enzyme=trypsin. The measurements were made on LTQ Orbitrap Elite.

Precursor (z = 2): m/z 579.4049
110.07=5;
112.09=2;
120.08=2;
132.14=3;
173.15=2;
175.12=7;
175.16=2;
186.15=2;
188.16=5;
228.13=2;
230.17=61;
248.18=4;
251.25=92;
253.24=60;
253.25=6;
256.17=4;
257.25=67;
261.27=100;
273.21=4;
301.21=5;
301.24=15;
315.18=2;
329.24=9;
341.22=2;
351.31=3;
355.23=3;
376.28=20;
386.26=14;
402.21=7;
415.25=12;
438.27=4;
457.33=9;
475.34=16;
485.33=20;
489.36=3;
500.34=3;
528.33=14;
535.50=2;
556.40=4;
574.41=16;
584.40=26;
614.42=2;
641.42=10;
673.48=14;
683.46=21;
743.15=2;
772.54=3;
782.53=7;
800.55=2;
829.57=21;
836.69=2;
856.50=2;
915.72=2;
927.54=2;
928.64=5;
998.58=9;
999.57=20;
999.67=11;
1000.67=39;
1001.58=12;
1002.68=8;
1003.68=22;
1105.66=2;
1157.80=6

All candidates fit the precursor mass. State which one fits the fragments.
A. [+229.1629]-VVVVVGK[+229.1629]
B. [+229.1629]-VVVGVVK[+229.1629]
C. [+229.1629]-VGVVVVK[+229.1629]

[+229.1629]-VGVVVVK[+229.1629], option C.

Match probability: 0.99
Fragment assignments: 230.17 -> cleaved tag | 256.17 -> int(GVV) | 301.24 -> a1 | 329.24 -> b1 | 355.23 -> int(GVVV) | 376.28 -> y1 | 386.26 -> b2 | 457.33 -> a3 | 475.34 -> y2 | 485.33 -> b3 | 556.40 -> y3-H2O | 574.41 -> y3 | 584.40 -> b4 | 673.48 -> y4 | 683.46 -> b5 | 772.54 -> y5 | 782.53 -> b6 | 829.57 -> y6 | 1157.80 -> precursor